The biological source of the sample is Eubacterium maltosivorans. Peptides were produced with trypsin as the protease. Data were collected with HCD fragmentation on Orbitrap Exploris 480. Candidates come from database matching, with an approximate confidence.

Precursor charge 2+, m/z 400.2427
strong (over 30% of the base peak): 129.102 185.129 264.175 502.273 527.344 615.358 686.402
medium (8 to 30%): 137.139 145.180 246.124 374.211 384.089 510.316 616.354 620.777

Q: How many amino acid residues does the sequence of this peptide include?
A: Peptide length = 7 residues.

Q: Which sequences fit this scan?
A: IALQQAR (secure)

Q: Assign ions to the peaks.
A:
686.402 → y(6)
615.358 → y(5)
502.273 → y(4)
185.129 → b(2)
374.211 → y(3)

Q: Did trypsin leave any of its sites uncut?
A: None present.

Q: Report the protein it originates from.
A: NADH-quinone oxidoreductase subunit NuoF (CPZ25_002045, A0A4P9C6C5), residues 246 to 252.